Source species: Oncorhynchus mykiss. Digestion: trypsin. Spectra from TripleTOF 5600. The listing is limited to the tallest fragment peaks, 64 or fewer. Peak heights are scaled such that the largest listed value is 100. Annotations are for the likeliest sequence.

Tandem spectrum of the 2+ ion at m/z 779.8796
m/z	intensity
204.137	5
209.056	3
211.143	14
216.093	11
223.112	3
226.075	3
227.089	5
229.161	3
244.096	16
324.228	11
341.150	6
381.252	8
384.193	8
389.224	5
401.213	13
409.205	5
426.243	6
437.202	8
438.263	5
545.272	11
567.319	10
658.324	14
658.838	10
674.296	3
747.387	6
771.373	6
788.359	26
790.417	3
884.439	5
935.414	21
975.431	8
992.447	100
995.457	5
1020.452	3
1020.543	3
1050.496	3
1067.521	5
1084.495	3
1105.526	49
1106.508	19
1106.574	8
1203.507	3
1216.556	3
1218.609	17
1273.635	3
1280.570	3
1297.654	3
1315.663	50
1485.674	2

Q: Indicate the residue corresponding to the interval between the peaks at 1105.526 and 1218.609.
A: The spacing of 113.083 matches leucine or isoleucine (L/I), whose residue mass is 113.084.

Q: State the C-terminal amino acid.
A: Arginine, i.e. R.

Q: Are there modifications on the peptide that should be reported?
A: No modifications to list.

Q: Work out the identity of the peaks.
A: 401.21 y3 +PER, 545.27 y5 +GS, 788.36 y7 +NE, 935.41 y8 +F, 992.45 y9 +G, 1105.53 y10 +L, 1218.61 y11 +I, 1315.66 y12 +P, 658.32 y12++, 244.10 b2 +NE, 341.15 b3 +P, 567.32 b5 +IL, 384.19 y3-NH3, 975.43 y9-NH3, 1297.65 y12-H2O, 437.20 b4-NH3, 771.37 prec-NH3++, 211.14 internal-PI, 324.23 internal-PIL, 381.25 internal-PILG

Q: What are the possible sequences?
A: NEPILGFNEGSPER (confident, 99%)

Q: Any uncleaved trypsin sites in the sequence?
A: No site was missed.